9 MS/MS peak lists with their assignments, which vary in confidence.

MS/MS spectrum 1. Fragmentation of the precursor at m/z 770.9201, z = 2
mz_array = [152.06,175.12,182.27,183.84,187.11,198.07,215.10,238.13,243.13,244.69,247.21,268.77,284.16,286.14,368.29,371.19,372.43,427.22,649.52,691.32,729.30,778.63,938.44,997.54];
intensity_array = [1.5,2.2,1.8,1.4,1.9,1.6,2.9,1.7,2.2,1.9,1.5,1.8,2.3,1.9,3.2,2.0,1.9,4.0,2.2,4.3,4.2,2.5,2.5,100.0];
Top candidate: IETTVPPSTINVNR (0.60)
Measured neutral mass: 1539.826 Da
Assignments: y1 = 175.12, b2 = 243.13, internal PST = 286.14, b4-18 = 427.22, y9 = 997.54

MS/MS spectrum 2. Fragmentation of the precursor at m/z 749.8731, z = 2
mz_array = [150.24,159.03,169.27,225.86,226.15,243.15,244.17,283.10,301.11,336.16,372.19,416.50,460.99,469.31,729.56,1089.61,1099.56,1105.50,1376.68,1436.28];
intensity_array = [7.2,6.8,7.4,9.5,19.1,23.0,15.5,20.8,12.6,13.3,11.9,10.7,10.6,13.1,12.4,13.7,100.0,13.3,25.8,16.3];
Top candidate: ENGVTDDLDAPKPK (0.90)
Molecular formula: C63H103N17O25
Backbone bonds with an ion: 4 of 13
Measured neutral mass: 1497.732 Da
Assignments: y2-18 = 226.15, y2 = 244.17, b3-18 = 283.10, b3 = 301.11, internal NGVT = 372.19, y4 = 469.31, y10 = 1099.56

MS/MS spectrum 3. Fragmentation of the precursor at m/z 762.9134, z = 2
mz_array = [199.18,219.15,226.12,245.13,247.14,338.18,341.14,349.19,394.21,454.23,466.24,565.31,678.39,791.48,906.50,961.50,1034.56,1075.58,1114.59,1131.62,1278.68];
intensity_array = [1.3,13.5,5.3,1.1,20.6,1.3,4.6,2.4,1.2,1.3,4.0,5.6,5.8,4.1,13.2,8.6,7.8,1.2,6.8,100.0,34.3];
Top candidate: VFFPQDLLVQYR (0.99)
Molecular formula: C74H109N17O18
Backbone bonds with an ion: 9 of 11
Measured neutral mass: 1523.812 Da
Assignments: a2 = 219.15, internal PQ = 226.12, internal FP = 245.13, b2 = 247.14, y2 = 338.18, internal PQD = 341.14, b3 = 394.21, internal PQDL = 454.23, y3 = 466.24, y4 = 565.31, y5 = 678.39, y6 = 791.48, y7 = 906.50, y8 = 1034.56, y9-17 = 1114.59, y9 = 1131.62, y10 = 1278.68

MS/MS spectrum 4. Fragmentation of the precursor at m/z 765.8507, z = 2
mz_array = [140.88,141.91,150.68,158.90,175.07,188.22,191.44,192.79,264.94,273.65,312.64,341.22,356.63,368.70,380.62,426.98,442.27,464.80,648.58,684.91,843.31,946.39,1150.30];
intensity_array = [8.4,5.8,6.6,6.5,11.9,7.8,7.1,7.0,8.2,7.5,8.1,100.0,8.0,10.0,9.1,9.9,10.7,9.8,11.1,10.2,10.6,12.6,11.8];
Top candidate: SSEGEQDLQDTPPK (0.60)
Measured neutral mass: 1529.687 Da
Assignments: b2 = 175.07, y3 = 341.22, y4 = 442.27

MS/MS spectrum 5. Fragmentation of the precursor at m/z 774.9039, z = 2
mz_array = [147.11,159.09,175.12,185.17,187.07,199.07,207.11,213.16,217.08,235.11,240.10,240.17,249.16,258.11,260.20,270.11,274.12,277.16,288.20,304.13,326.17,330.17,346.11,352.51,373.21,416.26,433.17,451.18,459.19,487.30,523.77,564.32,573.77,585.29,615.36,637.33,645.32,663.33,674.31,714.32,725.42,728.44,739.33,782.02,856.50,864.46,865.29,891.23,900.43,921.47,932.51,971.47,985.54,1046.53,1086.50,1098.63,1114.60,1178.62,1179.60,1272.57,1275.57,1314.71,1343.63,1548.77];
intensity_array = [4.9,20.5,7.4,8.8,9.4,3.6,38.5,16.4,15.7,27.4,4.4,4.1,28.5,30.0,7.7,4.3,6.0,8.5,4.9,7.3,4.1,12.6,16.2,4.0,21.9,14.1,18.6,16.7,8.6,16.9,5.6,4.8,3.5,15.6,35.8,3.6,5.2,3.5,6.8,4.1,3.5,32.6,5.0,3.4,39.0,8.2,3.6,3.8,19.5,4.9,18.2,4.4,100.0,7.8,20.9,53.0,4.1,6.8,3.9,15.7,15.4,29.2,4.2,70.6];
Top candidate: AYSEIEQLQAQIR (0.99)
Molecular formula: C67H109N19O23
Backbone bonds with an ion: 10 of 12
Measured neutral mass: 1547.793 Da
Assignments: y1 = 175.12, internal SE-18 = 199.07, a2 = 207.11, internal SE = 217.08, b2 = 235.11, internal EQ-18 = 240.10, internal EQ = 258.11, y2 = 288.20, b3-18 = 304.13, internal SEI = 330.17, y3 = 416.26, b4-18 = 433.17, b4 = 451.18, y4 = 487.30, y5 = 615.36, y6 = 728.44, y7 = 856.50, y8 = 985.54, y9 = 1098.63, y11 = 1314.71

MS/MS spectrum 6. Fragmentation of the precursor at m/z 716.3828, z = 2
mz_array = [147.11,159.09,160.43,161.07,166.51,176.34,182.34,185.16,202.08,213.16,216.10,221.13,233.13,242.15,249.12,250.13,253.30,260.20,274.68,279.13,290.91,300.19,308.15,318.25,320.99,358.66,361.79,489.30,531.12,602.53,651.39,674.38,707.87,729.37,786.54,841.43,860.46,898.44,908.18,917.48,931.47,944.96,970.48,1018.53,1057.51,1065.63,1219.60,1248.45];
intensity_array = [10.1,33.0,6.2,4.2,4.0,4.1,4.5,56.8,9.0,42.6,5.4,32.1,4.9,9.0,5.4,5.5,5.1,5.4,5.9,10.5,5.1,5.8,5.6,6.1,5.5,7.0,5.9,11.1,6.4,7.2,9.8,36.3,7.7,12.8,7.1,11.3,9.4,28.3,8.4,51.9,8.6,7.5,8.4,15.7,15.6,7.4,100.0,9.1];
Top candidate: VLSNTGWGQTQIK (0.99)
Molecular formula: C63H102N18O20
Backbone bonds with an ion: 9 of 12
Measured neutral mass: 1430.751 Da
Assignments: y1 = 147.11, immonium W = 159.09, a2 = 185.16, internal SN = 202.08, b2 = 213.16, internal NT = 216.10, internal QI = 242.15, y2 = 260.20, b3 = 300.19, y4 = 489.30, y6 = 674.38, precursor-17(2+) = 707.87, y7 = 860.46, y8 = 917.48, y9 = 1018.53, y11 = 1219.60

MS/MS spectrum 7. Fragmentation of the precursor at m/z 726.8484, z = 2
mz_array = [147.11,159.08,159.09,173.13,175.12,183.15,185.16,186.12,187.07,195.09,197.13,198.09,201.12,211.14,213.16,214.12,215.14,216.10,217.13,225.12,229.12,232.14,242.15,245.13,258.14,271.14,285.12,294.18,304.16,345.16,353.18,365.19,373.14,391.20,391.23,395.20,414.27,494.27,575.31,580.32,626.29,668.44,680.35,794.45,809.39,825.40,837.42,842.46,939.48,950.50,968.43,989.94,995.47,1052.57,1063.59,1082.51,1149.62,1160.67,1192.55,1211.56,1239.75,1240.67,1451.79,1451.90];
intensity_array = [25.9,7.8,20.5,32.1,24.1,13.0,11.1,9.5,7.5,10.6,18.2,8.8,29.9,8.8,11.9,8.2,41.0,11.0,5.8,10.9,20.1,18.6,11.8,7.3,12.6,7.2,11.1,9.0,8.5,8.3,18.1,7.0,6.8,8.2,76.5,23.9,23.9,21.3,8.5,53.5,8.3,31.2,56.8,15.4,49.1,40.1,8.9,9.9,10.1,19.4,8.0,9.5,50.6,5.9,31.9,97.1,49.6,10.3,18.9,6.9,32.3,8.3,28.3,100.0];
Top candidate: ELQSWEWVYGR (0.99)
Molecular formula: C68H93N17O19
Backbone bonds with an ion: 8 of 10
Measured neutral mass: 1451.682 Da
Assignments: immonium W = 159.09, y1 = 175.12, a2 = 215.14, b2-18 = 225.12, y2 = 232.14, b3-18 = 353.18, y3 = 395.20, y4 = 494.27, b5-18 = 626.29, y5 = 680.35, y6 = 809.39, y7 = 995.47, y8 = 1082.51, y9-18 = 1192.55

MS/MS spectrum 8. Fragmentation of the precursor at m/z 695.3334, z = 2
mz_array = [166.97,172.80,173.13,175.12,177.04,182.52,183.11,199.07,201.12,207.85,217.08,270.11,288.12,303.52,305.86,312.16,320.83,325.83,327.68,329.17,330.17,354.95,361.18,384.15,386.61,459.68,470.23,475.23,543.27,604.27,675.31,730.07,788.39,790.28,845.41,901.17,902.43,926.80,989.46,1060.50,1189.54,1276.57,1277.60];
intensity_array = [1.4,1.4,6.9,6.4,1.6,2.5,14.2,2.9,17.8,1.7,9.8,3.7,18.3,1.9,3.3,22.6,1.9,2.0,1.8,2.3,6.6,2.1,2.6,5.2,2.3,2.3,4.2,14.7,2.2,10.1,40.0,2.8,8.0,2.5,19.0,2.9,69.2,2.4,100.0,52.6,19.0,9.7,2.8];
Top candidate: LSEASGGLAENGER (0.99)
Molecular formula: C55H92N18O24
Backbone bonds with an ion: 12 of 13
Measured neutral mass: 1388.652 Da
Assignments: a2 = 173.13, y1 = 175.12, b2-18 = 183.11, internal SE-18 = 199.07, b2 = 201.12, internal SE = 217.08, internal SEA-18 = 270.11, internal SEA = 288.12, b3-18 = 312.16, b3 = 330.17, y3 = 361.18, b5-18 = 470.23, y4 = 475.23, y5 = 604.27, y6 = 675.31, y7 = 788.39, y8 = 845.41, y9 = 902.43, y10 = 989.46, y11 = 1060.50, y12 = 1189.54, y13 = 1276.57

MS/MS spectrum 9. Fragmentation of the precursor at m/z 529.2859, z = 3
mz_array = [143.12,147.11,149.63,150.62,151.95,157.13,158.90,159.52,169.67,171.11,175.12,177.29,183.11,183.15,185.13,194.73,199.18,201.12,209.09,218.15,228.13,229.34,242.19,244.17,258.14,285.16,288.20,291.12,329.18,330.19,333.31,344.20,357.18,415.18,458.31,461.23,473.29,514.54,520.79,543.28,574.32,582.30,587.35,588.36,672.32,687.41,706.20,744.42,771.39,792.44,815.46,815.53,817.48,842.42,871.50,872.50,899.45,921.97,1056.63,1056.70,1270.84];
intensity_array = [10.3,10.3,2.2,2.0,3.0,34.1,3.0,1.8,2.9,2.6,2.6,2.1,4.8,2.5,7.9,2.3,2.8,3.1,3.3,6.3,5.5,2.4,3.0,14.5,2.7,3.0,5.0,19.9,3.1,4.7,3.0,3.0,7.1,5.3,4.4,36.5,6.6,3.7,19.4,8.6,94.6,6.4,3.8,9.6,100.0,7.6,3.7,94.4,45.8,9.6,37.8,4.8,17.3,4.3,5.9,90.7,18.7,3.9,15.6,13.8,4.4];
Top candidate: KEGLDEVAGIINEAK (0.99)
Molecular formula: C68H116N18O25
Backbone bonds with an ion: 10 of 14
Measured neutral mass: 1584.836 Da
Assignments: internal GL-28 = 143.12, y1 = 147.11, internal GL = 171.11, y2-17 = 201.12, y2 = 218.15, internal IN = 228.13, b2 = 258.14, y3-18 = 329.18, y6(2+) = 344.20, internal INE = 357.18, internal EGLD = 415.18, y4 = 461.23, b5 = 543.28, y5 = 574.32, b6 = 672.32, y6 = 687.41, y7 = 744.42, b7 = 771.39, y8 = 815.46, b8 = 842.42, b9 = 899.45

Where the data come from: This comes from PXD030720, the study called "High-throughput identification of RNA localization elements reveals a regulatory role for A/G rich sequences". The analysed material came from Mus musculus. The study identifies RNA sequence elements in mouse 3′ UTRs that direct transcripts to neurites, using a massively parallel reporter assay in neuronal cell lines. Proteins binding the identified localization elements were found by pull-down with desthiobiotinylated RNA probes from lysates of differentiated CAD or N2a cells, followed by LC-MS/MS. Digestion was done with trypsin. These spectra were measured on Q Exactive HF. Where isotope peaks gave a fragment's charge, it was converted to its singly charged m/z.